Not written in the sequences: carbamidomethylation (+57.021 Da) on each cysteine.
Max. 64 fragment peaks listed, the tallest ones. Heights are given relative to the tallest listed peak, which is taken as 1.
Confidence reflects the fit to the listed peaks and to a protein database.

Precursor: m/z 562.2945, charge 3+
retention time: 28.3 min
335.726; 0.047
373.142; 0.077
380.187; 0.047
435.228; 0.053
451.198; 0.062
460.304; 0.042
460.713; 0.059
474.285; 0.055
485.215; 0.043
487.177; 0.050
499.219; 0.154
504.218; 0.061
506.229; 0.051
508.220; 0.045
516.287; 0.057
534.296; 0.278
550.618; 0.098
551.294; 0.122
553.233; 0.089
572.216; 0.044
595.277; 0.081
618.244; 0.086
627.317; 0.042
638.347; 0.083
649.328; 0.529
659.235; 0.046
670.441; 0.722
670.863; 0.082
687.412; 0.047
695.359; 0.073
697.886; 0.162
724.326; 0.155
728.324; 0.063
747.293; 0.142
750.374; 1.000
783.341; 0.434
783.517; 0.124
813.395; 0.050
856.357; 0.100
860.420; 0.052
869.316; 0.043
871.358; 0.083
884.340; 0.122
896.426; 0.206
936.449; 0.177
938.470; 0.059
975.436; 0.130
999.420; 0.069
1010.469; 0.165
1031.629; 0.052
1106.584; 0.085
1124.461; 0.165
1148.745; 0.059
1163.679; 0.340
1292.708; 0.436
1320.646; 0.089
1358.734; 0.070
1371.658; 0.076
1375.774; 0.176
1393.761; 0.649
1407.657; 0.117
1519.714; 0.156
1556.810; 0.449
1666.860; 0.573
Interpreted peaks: 460.304 y4, 670.441 y6, 335.726 y6^2, 783.517 y7, 1163.679 y10, 1292.708 y11, 1393.761 y12, 1556.810 y13, 508.220 b8^2, 1031.629 y9-18, 638.347 y11-17^2, 1375.774 y12-18, 618.244 b5-18, 747.293 b6-18, 884.340 b7-18, 499.219 b8-18^2, 1320.646 b11-18, 1407.657 b12-18, 380.187 int EHL
Possible sequences:
* QYTENEHLPLISIK (confidence 0.90)
PTMs: none; Formula: C76H121N19O24; Precursor mass error: -12.8 ppm; Bonds covered: 7 of 13; Source protein: Kynurenine 3-monooxygenase (BNA4, A0A9W4UI02); Species: Periconia digitata; Neutral mass: 1683.862 Da; Order not shown by the fragments: N5-H7, P9-L10, I11-K14

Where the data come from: Derived from Periconia digitata. The sample: strain: Y3 (CNCM I-4278); material: mycelium. Digestion was done with trypsin. Spectra were acquired on timsTOF Pro.